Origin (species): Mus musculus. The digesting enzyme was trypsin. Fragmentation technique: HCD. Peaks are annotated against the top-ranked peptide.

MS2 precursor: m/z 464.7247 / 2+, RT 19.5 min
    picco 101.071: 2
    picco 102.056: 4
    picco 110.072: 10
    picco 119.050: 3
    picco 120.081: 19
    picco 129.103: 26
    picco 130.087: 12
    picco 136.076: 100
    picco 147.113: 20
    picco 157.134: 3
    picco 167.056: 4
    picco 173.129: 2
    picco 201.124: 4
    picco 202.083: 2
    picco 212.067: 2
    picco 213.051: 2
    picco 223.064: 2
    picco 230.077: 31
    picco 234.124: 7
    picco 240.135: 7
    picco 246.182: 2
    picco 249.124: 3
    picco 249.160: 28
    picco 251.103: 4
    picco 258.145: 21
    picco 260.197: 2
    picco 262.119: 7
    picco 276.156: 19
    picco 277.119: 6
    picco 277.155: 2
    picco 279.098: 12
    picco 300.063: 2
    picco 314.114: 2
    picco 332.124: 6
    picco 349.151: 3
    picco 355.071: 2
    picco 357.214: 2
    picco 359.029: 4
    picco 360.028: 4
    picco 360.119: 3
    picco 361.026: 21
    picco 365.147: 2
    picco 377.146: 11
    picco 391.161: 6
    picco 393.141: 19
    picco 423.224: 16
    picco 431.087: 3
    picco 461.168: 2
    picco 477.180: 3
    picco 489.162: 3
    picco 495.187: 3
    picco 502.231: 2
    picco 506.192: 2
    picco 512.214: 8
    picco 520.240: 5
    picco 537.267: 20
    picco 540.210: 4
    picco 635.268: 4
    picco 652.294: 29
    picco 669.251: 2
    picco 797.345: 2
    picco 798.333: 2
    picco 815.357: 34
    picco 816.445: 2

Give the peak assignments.
147.113: y1 +K, 276.156: y2 +E, 423.224: y3 +F, 537.267: y4 +N, 652.294: y5 +D, 815.357: y6 +Y, 277.155: b2 +IY, 129.103: y1-H2O, 130.087: y1-NH3, 258.145: y2-H2O, 520.240: y4-NH3, 635.268: y5-NH3, 797.345: y6-H2O, 798.333: y6-NH3, 249.160: a2, 202.083: internal DN-CO, 230.077: internal DN, 234.124: internal NF-CO, 249.124: internal FE-CO, 251.103: internal YD-CO, 262.119: internal NF, 277.119: internal FE, 279.098: internal YD, 377.146: internal DNF, 391.161: internal NFE, 393.141: internal YDN, 506.192: internal DNFE, 540.210: internal YDNF, 102.056: imm E, 120.081: imm F, 136.076: imm Y

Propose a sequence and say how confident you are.
IYDNFEK
Assignment confidence: 99%

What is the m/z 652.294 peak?
m/z 652.294: y5, the last 5 residues (DNFEK), charge 1+.

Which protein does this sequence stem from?
Antiviral innate immune response receptor RIG-I (Rigi, Q6Q899), residues 853 to 859.

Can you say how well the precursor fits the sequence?
Calculated m/z 464.7242 implies an error of +1.1 ppm.

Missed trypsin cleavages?
None present.